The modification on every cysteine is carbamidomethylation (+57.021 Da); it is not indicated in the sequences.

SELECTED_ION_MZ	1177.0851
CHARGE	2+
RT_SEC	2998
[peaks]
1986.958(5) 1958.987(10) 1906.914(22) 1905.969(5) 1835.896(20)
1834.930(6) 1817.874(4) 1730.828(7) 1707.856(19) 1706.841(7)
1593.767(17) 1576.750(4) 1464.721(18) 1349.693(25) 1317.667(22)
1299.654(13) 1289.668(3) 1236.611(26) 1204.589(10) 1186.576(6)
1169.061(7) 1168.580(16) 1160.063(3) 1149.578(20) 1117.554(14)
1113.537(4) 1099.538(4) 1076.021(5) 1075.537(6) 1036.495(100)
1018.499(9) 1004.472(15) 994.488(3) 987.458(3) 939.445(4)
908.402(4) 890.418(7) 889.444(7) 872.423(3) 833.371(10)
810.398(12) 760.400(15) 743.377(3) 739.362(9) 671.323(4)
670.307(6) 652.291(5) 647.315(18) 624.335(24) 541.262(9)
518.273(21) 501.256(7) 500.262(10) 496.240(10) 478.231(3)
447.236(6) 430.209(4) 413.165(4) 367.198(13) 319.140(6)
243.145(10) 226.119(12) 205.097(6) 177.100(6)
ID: GFNKAELEDLSLPEADKEYGK, 0.99
Mods: none
Calculated mass: 2352.1485 Da
Bond coverage: 17 of 20
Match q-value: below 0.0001
Taxon: Sordaria macrospora
Fragment ions: 177.100 = a2; 205.097 = b2; 243.145 = NK internal; 319.140 = b3; 367.198 = y3; 413.165 = PEAD internal; 430.209 = b4-NH3; 447.236 = b4; 478.231 = y4-H2O; 496.240 = y4; 500.262 = b5-H2O; 518.273 = b5; 541.262 = PEADK internal; 624.335 = y5; 647.315 = b6; 670.307 = PEADKE internal; 739.362 = y6; 743.377 = b7-NH3; 760.400 = b7; 810.398 = y7; 872.423 = b8-NH3; 889.444 = b8; 939.445 = y8; 1004.472 = b9; 1036.495 = y9; 1099.538 = b10-H2O; 1117.554 = b10; 1149.578 = y10; 1186.576 = b11-H2O; 1204.589 = b11; 1236.611 = y11; 1289.668 = a12; 1299.654 = b12-H2O; 1317.667 = b12; 1349.693 = y12; 1464.721 = y13; 1576.750 = y14-NH3; 1593.767 = y14; 1706.841 = y15; 1817.874 = y16-H2O; 1835.896 = y16; 1906.914 = y17; 1986.958 = b18

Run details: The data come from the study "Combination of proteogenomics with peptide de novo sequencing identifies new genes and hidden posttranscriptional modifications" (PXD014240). The sample was sourced from Sordaria macrospora. Experimental condition: strain: R19027 (wild type); genotype: wild type; genome: PRJNA391581; material: mycelium; time: 7 days; medium: BMM liquid medium; method: trypsin digestion, pH 8. Digest: trypsin.